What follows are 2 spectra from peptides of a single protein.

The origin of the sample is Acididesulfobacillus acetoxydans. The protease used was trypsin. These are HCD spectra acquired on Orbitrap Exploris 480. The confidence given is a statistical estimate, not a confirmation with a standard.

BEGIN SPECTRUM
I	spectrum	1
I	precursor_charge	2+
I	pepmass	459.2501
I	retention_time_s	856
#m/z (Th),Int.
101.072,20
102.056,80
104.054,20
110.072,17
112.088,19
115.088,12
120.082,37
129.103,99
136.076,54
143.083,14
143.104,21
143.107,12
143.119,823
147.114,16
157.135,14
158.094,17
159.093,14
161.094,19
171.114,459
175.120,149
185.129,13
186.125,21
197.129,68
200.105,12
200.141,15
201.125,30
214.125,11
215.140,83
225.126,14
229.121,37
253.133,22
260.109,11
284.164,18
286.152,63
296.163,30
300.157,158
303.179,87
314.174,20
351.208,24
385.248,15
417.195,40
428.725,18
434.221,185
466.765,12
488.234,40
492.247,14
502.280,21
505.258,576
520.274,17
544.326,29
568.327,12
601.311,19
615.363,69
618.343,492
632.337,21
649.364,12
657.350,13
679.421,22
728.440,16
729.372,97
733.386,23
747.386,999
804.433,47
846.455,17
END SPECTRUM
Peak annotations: 175.12 is y1, 303.18 is y2, 434.22 is y3, 505.26 is y4, 253.13 is y4(2+), 618.34 is y5, 747.39 is y6, 846.46 is y7, 171.11 is b2, 300.16 is b3, 158.09 is y1-17, 286.15 is y2-17, 417.20 is y3-17, 488.23 is y4-17, 601.31 is y5-17, 729.37 is y6-18, 143.12 is a2, 157.14 is int(IA-28), 185.13 is int(IA), 201.13 is int(VE-28), 229.12 is int(VE), 260.11 is int(MQ), 296.16 is int(EIA-18), 314.17 is int(EIA), 101.07 is Imm-Q, 102.06 is Imm-E, 104.05 is Imm-M, 112.09 is Imm-R-17
Likeliest peptide: AVEIAMQR [0.99]

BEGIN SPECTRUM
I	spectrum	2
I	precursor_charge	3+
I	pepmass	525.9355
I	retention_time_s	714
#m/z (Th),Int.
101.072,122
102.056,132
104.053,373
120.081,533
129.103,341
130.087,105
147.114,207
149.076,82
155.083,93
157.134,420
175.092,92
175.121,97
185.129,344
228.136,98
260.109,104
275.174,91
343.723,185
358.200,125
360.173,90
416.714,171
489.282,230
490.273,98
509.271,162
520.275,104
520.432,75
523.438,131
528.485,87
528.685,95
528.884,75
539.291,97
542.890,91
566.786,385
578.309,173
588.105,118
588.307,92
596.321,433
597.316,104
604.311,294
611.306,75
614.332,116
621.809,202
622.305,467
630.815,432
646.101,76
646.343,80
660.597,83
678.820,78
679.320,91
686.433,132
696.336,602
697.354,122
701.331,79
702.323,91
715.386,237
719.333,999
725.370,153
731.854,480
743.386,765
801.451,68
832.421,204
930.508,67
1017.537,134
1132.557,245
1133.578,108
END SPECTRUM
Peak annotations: 147.11 is y1, 275.17 is y2, 686.43 is y6, 343.72 is y6(2+), 930.51 is y8, 1017.54 is y9, 509.27 is y9(2+), 1132.56 is y10, 566.79 is y10(2+), 630.82 is y11(2+), 696.34 is y12(2+), 731.85 is y13(2+), 185.13 is b2, 129.10 is y1-18, 130.09 is y1-17, 621.81 is y11-18(2+), 622.31 is y11-17(2+), 157.13 is a2, 101.07 is Imm-Q, 102.06 is Imm-E, 104.05 is Imm-M
Likeliest peptide: LAMQDSEDVRGVQK [0.99]

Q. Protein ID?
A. Aspartokinase (DEACI_0976, A0A8S0X0D5).

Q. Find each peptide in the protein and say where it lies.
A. AVEIAMQR (220-227), LAMQDSEDVRGVQK (278-291).

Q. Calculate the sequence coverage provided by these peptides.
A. 22 of 408 amino acid residues (5%).